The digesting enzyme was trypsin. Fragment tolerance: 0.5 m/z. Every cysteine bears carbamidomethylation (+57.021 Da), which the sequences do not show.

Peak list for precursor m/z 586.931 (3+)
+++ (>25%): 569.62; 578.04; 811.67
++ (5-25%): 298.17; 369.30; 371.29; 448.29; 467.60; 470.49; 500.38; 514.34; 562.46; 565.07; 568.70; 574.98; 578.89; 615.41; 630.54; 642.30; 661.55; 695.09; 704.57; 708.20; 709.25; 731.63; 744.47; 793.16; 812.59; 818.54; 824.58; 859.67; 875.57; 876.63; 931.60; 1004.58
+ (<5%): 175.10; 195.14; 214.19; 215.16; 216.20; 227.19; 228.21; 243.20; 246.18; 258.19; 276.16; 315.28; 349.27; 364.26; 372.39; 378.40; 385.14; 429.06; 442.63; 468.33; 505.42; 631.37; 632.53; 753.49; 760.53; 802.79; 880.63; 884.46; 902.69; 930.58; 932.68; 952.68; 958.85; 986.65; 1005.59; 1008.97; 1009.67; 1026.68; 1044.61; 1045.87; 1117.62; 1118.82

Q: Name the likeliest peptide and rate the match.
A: HCSEKIEMEDEPVR
Estimated confidence: 99%
Competing matches: n/a

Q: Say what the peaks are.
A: y3 371.29 | y4 500.38 | y5 615.41 | y6 744.47 | y7 875.57 | y8 1004.58 | y9 1117.62 | y12²⁺ 731.63 | y13²⁺ 811.67 | b2 298.17 | b3 385.14 | b4 514.34 | b5 642.30 | b6²⁺ 378.40 | b7 884.46 | b10²⁺ 630.54 | b11²⁺ 695.09 | b13²⁺ 793.16 | y7 13C 876.63 | y8 13C 1005.59